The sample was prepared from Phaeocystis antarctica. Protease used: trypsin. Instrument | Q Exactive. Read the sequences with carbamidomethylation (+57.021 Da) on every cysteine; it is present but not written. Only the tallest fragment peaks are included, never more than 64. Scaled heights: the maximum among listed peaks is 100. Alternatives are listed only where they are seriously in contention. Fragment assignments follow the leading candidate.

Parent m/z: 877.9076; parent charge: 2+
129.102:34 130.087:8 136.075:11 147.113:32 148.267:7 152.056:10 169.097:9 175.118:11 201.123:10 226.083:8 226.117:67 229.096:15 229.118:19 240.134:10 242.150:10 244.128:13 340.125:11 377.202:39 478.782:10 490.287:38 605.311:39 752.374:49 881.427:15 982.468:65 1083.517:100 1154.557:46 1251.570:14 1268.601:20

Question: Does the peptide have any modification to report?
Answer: No reportable modification.

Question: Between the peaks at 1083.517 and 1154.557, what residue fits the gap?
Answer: With a residue mass of 71.037, alanine (A) matches the gap of 71.040.

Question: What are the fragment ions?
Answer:
147.11 y1
377.20 y3
490.29 y4
605.31 y5
752.37 y6
881.43 y7
982.47 y8
1083.52 y9
1154.56 y10
1268.60 y11
244.13 b3
129.10 y1-H2O
130.09 y1-NH3
1251.57 y11-NH3
226.12 b3-H2O
201.12 VE-CO internal
229.12 VE internal

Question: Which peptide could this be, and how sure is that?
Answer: GSVENNATTEFDLTEK - high, 99%

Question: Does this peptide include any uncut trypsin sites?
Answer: No missed sites.

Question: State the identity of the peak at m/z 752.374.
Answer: The ion at m/z 752.374 is y6, corresponding to the last 6 residues (FDLTEK), charge 1+.